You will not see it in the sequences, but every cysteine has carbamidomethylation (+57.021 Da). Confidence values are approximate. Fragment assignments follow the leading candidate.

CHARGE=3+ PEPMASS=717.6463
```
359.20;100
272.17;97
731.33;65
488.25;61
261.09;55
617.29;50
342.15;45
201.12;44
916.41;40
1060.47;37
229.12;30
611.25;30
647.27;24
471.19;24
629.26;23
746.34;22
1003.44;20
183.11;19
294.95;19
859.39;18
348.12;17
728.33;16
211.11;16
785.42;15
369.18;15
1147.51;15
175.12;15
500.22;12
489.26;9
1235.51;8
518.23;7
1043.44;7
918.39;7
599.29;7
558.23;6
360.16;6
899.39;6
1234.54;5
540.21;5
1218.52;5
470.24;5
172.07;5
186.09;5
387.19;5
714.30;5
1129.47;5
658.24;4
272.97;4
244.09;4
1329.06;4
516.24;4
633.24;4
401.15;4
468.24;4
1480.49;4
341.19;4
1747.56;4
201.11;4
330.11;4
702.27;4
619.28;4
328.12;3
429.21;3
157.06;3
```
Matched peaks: y1 +R (175.12); y2 +P (272.17); y3 +S (359.20); y4 +E (488.25); y5 +E (617.29); y6 +N (731.33); y7 +Q (859.39); y8 +G (916.41); y9 +S (1003.44); y10 +G (1060.47); y11 +S (1147.51); y12 +S (1234.54); b2 +EV (229.12); b3 +M (360.16); b6 +ESA (647.27); b7 +V (746.34); y4-H2O (470.24); y5-H2O (599.29); y6-NH3 (714.30); y10-NH3 (1043.44); b2-H2O (211.11); b3-H2O (342.15); b4-H2O (471.19); b5-H2O (558.23); b6-H2O (629.26); b7-H2O (728.33); b9-H2O (899.39); a2 (201.12); GN internal (172.07); GQ internal (186.09); NE internal (244.09); ME internal (261.09); MES-H2O internal (330.11); MES internal (348.12); ESAV internal (387.19)
Top candidate: EVMESAVGNSSGSGQNEESPR (prob. 99%)
PTMs: none
Molecular formula: C83H135N27O38S
Precursor mass error: -0.5 ppm
Observed mass: 2149.917 Da
Order taken from the database: E1-V2, E4-A6, G8-N9

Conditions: The sample is from Homo sapiens. Proteolysis: trypsin. Note that fragmentation was by HCD.